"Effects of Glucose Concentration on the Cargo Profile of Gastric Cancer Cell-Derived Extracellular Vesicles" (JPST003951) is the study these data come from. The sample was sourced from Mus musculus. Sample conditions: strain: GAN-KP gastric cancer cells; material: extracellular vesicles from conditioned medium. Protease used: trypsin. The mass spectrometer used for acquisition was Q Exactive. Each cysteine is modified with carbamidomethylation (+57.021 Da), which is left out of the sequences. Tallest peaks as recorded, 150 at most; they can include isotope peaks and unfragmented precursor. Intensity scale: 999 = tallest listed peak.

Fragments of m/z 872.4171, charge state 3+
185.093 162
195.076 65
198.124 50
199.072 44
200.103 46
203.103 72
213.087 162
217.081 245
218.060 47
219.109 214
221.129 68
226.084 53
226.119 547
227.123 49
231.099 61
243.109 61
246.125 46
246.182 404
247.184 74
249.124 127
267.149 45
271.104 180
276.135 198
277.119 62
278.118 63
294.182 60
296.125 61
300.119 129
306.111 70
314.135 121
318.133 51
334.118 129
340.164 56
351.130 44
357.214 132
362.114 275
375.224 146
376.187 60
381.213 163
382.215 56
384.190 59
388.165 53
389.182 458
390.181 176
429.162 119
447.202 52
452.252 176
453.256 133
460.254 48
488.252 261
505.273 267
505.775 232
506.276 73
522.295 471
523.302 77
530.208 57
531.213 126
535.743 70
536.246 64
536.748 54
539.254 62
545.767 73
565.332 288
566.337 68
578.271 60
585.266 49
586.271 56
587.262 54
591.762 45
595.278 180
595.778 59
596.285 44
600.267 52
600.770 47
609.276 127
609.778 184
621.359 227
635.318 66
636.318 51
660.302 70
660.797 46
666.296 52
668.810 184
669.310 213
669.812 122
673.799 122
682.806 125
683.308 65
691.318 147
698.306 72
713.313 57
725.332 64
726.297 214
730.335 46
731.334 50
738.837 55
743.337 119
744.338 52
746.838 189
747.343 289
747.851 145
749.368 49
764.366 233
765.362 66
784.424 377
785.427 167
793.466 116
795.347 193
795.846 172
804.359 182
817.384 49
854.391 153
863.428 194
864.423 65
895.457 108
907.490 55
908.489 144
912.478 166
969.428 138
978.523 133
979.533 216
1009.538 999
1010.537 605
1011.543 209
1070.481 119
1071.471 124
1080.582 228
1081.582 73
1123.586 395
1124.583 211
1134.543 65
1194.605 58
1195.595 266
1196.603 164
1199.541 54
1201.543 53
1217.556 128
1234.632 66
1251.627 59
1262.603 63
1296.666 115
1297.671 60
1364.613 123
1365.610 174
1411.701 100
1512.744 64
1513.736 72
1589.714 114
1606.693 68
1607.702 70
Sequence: SGGCINHKDTFFQNPQYVFEVK [very strong]
Modifications: only the fixed ones
Share of listed intensity explained: 54%
Cleavages seen: 15 of 21
Source protein: Calpain-5 (Capn5, O08688)
Marked peaks:
mz,ion
246.18,y2
375.22,y3
522.30,y4
621.36,y5
784.42,y6
912.48,y7
1009.54,y8
505.27,y8(2+)
1123.59,y9
1251.63,y10
362.11,b4
726.30,b7
854.39,b8
969.43,b9
1070.48,b10
535.74,b10(2+)
1217.56,b11
609.28,b11(2+)
1364.61,b12
682.81,b12(2+)
746.84,b13(2+)
1606.69,b14
357.21,y3-H2O
895.46,y7-NH3
1234.63,y10-NH3
1199.54,b11-H2O
600.27,b11-H2O(2+)
673.80,b12-H2O(2+)
1589.71,b14-NH3
795.35,b14-NH3(2+)
334.12,a4
698.31,a7
340.16,internal QNP
376.19,internal VFE
388.17,internal CIN
389.18,internal PQY
390.18,internal FQN
488.25,internal PQYV
539.25,internal YVFE
635.32,internal PQYVF
764.37,internal PQYVFE
247.18,y2 iso1
505.78,y8(2+) iso1
506.28,y8(2+) iso2
523.30,y4 iso1
536.25,b10(2+) iso1
536.75,b10(2+) iso2
600.77,b11-H2O(2+) iso1
609.78,b11(2+) iso1
636.32,internal PQYVF iso1
683.31,b12(2+) iso1
747.34,b13(2+) iso1
747.85,b13(2+) iso2
765.36,internal PQYVFE iso1
785.43,y6 iso1
795.85,b14-NH3(2+) iso1
1010.54,y8 iso1
1011.54,y8 iso2
1124.58,y9 iso1
1365.61,b12 iso1
1607.70,b14 iso1